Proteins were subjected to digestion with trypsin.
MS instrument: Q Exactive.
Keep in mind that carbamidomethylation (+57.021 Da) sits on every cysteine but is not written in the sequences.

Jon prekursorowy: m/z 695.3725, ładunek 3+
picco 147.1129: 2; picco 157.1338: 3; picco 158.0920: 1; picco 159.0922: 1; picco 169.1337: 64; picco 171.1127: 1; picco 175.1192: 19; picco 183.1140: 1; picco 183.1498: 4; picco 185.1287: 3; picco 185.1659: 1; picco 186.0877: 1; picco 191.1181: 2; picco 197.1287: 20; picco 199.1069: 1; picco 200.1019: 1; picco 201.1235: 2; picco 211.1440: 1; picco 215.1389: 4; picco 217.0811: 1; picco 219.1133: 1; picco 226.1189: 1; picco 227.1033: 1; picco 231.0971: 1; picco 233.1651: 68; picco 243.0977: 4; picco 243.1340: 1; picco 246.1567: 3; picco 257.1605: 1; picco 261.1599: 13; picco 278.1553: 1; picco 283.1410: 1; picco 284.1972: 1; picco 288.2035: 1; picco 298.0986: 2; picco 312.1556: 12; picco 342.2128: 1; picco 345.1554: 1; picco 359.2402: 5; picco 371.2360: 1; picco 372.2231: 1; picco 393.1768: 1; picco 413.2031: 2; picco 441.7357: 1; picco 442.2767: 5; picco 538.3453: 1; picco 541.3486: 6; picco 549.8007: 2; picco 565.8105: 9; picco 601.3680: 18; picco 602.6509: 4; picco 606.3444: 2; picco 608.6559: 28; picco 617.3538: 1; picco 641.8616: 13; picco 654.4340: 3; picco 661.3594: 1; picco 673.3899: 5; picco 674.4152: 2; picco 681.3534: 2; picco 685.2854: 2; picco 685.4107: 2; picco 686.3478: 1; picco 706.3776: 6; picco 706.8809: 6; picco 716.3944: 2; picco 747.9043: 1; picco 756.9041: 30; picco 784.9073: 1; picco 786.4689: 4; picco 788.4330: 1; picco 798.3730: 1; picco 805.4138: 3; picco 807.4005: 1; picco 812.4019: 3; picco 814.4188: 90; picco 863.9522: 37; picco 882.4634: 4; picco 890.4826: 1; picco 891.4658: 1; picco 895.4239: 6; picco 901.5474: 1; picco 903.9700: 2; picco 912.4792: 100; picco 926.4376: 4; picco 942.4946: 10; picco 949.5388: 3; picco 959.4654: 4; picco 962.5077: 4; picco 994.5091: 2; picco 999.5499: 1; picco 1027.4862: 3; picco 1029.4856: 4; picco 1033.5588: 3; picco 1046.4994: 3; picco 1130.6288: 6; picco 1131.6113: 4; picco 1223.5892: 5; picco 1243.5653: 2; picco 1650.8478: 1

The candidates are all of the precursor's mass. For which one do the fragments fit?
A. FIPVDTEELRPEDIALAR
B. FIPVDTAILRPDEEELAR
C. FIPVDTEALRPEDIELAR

Choose C, FIPVDTEALRPEDIELAR. The counts of b and y ions that match are 10 for A, 9 for B and 15 for C.

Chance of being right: 99%
Peaks accounted for:
* 158.0920 = y1-NH3
* 169.1337 = internal-PV-CO
* 175.1192 = y1
* 183.1498 = internal-IP-CO
* 197.1287 = internal-PV
* 199.1069 = internal-PE-CO
* 211.1440 = internal-IP
* 215.1389 = internal-IE-CO
* 217.0811 = internal-DT
* 227.1033 = internal-PE
* 231.0971 = internal-TE
* 233.1651 = a2
* 243.1340 = internal-IE
* 246.1567 = y2
* 261.1599 = b2
* 312.1556 = internal-PVD
* 342.2128 = y3-NH3
* 359.2402 = y3
* 413.2031 = internal-PVDT
* 549.8007 = y9^2+
* 601.3680 = y5
* 606.3444 = y10^2+
* 608.6559 = y16^3+
* 641.8616 = y11^2+
* 706.3776 = y12^2+
* 706.8809 = y12^2+ iso1
* 716.3944 = y6
* 747.9043 = y13-H2O^2+
* 756.9041 = y13^2+
* 805.4138 = y14-H2O^2+
* 814.4188 = y14^2+
* 863.9522 = y15^2+
* 903.9700 = y16-NH3^2+
* 912.4792 = y16^2+
* 942.4946 = y8
Likely interfering peptide: ALTFHGVGMDYPIYEDMK [z=3] - y1 147.1129, b2 185.1287, y2 278.1553, y5 685.2854, y6 798.3730, y7 895.4239, b10 1029.4856